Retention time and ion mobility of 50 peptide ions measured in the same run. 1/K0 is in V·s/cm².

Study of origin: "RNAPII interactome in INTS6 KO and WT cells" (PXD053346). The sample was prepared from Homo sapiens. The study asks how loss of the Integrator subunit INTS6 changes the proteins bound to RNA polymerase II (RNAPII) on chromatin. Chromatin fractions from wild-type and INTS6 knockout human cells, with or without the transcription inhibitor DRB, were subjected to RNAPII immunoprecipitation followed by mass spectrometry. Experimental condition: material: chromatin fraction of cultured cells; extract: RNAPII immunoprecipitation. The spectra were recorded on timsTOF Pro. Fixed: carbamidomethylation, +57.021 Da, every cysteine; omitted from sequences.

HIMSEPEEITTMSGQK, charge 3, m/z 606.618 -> 1/K0 0.862, RT 19.1 min
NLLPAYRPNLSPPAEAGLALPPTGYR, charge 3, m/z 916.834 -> 1/K0 0.988, RT 34.0 min
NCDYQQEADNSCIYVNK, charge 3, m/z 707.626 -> 1/K0 0.911, RT 17.6 min
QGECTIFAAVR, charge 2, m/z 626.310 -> 1/K0 0.907, RT 25.4 min
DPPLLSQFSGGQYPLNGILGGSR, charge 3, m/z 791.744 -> 1/K0 0.912, RT 42.6 min
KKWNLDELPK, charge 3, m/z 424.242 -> 1/K0 0.773, RT 18.2 min
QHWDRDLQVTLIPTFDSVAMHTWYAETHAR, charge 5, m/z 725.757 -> 1/K0 0.939, RT 40.6 min
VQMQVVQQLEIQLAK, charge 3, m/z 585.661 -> 1/K0 0.839, RT 38.5 min
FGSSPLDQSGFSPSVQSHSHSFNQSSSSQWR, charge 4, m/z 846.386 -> 1/K0 0.973, RT 23.8 min
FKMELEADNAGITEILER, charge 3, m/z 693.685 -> 1/K0 0.847, RT 34.9 min
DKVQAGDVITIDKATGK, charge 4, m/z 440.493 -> 1/K0 0.770, RT 16.7 min
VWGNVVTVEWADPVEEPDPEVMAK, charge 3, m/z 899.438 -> 1/K0 0.946, RT 40.0 min
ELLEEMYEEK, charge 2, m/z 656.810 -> 1/K0 0.972, RT 25.9 min
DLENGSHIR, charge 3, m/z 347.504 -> 1/K0 0.695, RT 8.9 min
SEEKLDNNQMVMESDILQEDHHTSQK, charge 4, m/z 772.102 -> 1/K0 0.927, RT 21.1 min
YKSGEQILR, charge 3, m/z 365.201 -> 1/K0 0.733, RT 11.1 min
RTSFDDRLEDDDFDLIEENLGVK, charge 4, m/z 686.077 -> 1/K0 0.878, RT 35.9 min
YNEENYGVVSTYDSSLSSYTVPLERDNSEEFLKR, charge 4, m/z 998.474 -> 1/K0 1.065, RT 33.0 min
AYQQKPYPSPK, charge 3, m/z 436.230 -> 1/K0 0.767, RT 8.8 min
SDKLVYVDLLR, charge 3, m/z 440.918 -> 1/K0 0.710, RT 29.6 min
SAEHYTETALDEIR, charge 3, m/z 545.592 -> 1/K0 0.809, RT 21.1 min
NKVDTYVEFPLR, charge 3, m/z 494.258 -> 1/K0 0.772, RT 26.2 min
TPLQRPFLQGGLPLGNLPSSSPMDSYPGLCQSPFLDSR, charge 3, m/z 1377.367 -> 1/K0 1.177, RT 42.2 min
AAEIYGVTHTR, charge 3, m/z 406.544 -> 1/K0 0.736, RT 12.9 min
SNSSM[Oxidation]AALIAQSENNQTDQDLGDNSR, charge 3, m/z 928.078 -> 1/K0 0.974, RT 19.8 min
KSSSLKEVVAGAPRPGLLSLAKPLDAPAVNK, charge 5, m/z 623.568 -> 1/K0 0.940, RT 27.6 min
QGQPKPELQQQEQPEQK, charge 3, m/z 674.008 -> 1/K0 0.817, RT 9.5 min
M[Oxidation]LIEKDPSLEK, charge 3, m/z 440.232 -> 1/K0 0.756, RT 13.8 min
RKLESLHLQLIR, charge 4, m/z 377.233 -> 1/K0 0.725, RT 20.1 min
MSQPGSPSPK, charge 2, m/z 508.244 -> 1/K0 0.804, RT 7.5 min
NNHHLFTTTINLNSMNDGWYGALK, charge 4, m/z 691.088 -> 1/K0 0.946, RT 33.0 min
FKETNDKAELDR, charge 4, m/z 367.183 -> 1/K0 0.723, RT 8.2 min
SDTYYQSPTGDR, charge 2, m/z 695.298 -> 1/K0 0.918, RT 12.4 min
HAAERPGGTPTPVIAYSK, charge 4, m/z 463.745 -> 1/K0 0.814, RT 14.1 min
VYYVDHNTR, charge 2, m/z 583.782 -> 1/K0 0.870, RT 9.4 min
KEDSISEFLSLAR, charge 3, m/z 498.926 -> 1/K0 0.790, RT 34.2 min
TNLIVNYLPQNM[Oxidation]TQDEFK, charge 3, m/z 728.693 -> 1/K0 0.883, RT 36.0 min
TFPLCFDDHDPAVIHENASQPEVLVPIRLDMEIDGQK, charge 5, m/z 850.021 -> 1/K0 1.078, RT 39.5 min
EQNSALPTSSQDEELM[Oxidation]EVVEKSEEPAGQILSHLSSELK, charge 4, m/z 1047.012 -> 1/K0 1.173, RT 42.7 min
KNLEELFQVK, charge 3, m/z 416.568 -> 1/K0 0.722, RT 22.5 min
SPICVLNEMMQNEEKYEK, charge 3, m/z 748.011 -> 1/K0 0.958, RT 34.5 min
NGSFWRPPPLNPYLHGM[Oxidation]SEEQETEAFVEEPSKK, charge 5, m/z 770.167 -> 1/K0 1.037, RT 29.4 min
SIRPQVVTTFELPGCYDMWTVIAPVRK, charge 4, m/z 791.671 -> 1/K0 0.951, RT 40.6 min
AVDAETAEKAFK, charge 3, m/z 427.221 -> 1/K0 0.768, RT 16.0 min
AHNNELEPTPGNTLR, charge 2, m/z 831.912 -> 1/K0 1.022, RT 14.0 min
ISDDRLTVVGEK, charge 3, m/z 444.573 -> 1/K0 0.748, RT 15.4 min
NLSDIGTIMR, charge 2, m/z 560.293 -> 1/K0 0.849, RT 27.0 min
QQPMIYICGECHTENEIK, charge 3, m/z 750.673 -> 1/K0 0.952, RT 22.2 min
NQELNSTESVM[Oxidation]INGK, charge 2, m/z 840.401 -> 1/K0 1.031, RT 15.7 min
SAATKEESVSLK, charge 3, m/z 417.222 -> 1/K0 0.731, RT 9.3 min